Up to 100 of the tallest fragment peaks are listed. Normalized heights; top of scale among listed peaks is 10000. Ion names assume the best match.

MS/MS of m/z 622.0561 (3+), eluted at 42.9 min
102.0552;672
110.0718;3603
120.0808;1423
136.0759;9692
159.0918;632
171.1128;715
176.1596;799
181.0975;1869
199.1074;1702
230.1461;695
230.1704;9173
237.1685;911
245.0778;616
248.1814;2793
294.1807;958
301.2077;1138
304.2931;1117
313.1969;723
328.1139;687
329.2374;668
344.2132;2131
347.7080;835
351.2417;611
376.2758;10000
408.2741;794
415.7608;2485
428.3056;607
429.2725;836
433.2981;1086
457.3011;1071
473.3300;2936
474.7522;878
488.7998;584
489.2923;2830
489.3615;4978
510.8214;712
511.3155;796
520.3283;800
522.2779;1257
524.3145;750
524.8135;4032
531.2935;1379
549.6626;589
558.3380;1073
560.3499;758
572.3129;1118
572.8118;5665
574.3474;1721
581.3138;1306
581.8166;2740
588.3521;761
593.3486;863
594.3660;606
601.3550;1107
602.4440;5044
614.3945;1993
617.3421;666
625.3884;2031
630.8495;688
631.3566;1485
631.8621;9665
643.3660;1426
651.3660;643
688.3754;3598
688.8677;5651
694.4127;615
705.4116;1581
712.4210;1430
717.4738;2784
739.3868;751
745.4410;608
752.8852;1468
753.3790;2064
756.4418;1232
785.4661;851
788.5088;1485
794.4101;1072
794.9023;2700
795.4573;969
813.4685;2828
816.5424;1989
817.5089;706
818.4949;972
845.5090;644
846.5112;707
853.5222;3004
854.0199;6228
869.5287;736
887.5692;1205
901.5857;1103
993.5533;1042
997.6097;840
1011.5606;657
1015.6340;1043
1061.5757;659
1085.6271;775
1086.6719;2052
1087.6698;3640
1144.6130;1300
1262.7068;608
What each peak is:
  102.06 imm E
  120.08 imm F
  230.17 whole tag
  344.21 b1
  351.24 b2^2+
  376.28 y1
  415.76 b3^2+
  489.29 b4^2+
  489.36 y2
  524.81 b5^2+
  574.35 b6^2+
  602.44 y3
  631.86 b7^2+
  705.41 internal-K(tmt)EFA
  717.47 y4
  816.54 y5
  887.57 y6
  1262.71 b7
Top candidate: (tmt)-NK(tmt)EFAVDIIK(tmt)
Chance of being right: 99%
Mods: a TMT 6/10/11-plex tag on the N-terminus, a TMT 6/10/11-plex tag on K2 and a TMT 6/10/11-plex tag on K10 | Share of listed intensity explained: 34% | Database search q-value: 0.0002 | Source protein: inorganic diphosphatase (Ppa1, Q499R7) | Location: 254-263 | Protein's organism: Rattus norvegicus

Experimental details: In terms of species, the sample is from Rattus norvegicus. Sample conditions: material: adenohypophysis; multiplexed conditions: negative control and GnRH (gonadorelin) treated. The enzyme used for digestion was trypsin. Instrument: Q Exactive HF (fragmentation by HCD).